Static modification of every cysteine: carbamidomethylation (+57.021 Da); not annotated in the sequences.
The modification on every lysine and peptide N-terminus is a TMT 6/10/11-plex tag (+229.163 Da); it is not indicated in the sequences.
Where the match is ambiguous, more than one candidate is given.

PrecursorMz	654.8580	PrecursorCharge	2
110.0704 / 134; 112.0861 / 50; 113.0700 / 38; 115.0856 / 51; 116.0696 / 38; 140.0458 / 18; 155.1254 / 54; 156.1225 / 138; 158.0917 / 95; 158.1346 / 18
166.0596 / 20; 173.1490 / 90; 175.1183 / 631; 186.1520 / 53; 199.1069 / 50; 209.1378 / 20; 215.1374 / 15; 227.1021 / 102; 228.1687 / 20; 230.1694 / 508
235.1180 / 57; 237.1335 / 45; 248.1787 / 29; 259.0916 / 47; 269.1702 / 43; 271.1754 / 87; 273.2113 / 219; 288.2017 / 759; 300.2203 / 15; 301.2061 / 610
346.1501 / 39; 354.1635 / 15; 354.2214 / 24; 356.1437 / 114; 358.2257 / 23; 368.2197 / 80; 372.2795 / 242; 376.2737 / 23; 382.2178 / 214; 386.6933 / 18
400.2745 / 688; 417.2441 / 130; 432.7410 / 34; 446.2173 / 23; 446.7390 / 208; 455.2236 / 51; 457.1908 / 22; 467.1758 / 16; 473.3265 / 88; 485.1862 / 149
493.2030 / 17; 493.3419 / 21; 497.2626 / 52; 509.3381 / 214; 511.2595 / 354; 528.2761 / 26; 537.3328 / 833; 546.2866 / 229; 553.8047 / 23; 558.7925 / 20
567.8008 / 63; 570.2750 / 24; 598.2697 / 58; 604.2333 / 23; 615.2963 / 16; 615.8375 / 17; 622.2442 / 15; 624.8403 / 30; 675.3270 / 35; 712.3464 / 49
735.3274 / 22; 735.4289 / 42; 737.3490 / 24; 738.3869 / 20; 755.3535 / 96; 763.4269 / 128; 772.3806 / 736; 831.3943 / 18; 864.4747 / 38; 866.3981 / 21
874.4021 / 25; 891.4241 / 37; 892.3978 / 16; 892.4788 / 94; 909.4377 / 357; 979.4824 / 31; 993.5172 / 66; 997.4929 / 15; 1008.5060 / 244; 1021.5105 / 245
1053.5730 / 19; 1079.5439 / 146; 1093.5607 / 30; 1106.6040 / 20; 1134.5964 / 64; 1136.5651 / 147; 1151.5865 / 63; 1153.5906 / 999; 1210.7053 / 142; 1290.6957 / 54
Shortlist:
#1 AVHPEEELR (prob. 99%)
PTMs: only the fixed ones; Precursor mass error: -1.7 ppm; Share of listed intensity explained: 74%; Backbone bonds with an ion: 8 of 8; Protein match: Vitellogenin (NEMVEDRAFT_v1g205229, A7S177); Protein's organism: Nematostella vectensis; Precursor neutral mass: 1307.701 Da; Residues the ladder does not order: none
Annotated peaks:
m/z 537.33: b3
m/z 288.20: y2
m/z 772.38: y6
m/z 400.27: b2
m/z 175.12: y1
m/z 301.21: b1
m/z 230.17: cleaved tag
m/z 909.44: y7
m/z 511.26: b7++
m/z 1021.51: b7
m/z 1008.51: y8
m/z 372.28: a2
m/z 546.29: y4
m/z 273.21: a1
m/z 382.22: b5++
m/z 509.34: a3
m/z 446.74: b6++
m/z 485.19: PEEE internal
m/z 110.07: immonium H
m/z 417.24: y3
m/z 763.43: b5
m/z 356.14: PEE internal
m/z 227.10: PE internal
m/z 755.35: y6-NH3
m/z 158.09: y1-NH3
m/z 271.18: y2-NH3
m/z 993.52: a7
m/z 1134.60: b8
m/z 567.80: b8++
m/z 598.27: PEEEL internal
m/z 235.12: HP internal
m/z 455.22: y7++
m/z 112.09: immonium R-NH3
m/z 199.11: PE-CO internal
m/z 259.09: EE internal
m/z 237.13: VH internal
m/z 735.43: a5
m/z 891.42: y7-H2O
m/z 675.33: y5
m/z 528.28: y4-H2O
m/z 446.22: y7-H2O++
m/z 558.79: b8-H2O++
m/z 209.14: VH-CO internal
m/z 1106.60: a8
m/z 386.69: y6++
m/z 493.20: HPEE internal

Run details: The biological material was derived from Nematostella vectensis. Mesoglea decellularized with N-lauryl-sarcosinate and water washes; proteins solubilized in 1 M DTT at 90 °C, TCA precipitated, SP3 trypsin digestion, TMT10plex labelling pooled as TMT9plex, offline high pH RP fractionation, LC-MS/MS on Q Exactive. Conditions of this sample: material: decellularized mesoglea (extracellular matrix). The digest was prepared with trypsin. Source instrument: Q Exactive.